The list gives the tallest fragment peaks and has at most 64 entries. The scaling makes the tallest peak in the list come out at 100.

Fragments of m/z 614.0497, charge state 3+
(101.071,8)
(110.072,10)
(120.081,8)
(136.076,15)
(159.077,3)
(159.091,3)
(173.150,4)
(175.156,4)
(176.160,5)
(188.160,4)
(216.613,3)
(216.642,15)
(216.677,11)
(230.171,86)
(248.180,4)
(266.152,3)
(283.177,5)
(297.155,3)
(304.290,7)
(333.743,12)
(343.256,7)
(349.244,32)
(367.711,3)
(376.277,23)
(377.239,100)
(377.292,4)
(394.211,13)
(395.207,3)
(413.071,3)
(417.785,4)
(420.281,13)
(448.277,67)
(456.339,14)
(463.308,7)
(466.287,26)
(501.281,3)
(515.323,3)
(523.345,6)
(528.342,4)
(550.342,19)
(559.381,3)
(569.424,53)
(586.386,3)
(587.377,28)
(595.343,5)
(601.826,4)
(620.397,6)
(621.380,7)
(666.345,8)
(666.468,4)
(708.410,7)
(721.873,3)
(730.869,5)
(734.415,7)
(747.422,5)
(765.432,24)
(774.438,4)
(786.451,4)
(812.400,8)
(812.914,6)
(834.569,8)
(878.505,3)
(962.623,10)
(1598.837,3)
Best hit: (+229.16)-LLLPPAQIGSASSK(+229.16)
Posterior probability: 0.99
Next best: none
Monoisotopic mass: 1839.1235 Da
Precursor mass error: +2.0 ppm
Backbone bonds with an ion: 12 of 13
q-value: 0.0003
Measured neutral mass: 1839.127 Da
Stretches of unproven order: P5-A6
Peak annotations: 376.277 (y1); 463.308 (y2); 550.342 (y3); 621.380 (y4); 708.410 (y5); 765.432 (y6); 878.505 (y7); 343.256 (b1); 456.339 (b2); 569.424 (b3); 666.468 (b4); 834.569 (b6); 962.623 (b7); 747.422 (y6-18); 266.152 (int. PPA); 297.155 (int. PAQ); 394.211 (int. PPAQ); 101.071 (immonium Q); 230.171 (whole tag)

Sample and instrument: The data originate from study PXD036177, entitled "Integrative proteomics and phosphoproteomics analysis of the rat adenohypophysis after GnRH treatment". Species sampled: Rattus norvegicus. The study asks how gonadotropin-releasing hormone (GnRH) stimulation changes protein abundance and protein phosphorylation in the rat adenohypophysis, in relation to FSH synthesis and secretion. Male rats received a GnRH analog (gonadorelin) or served as negative controls, three pooled replicates per group. Samples were TMT-labelled, combined, fractionated by high-pH HPLC and analysed for the proteome and an IMAC-enriched phosphoproteome. The sample: material: adenohypophysis; multiplexed conditions: negative control and GnRH (gonadorelin) treated. enzyme=trypsin. Precursors were fragmented using HCD; instrument: Q Exactive HF.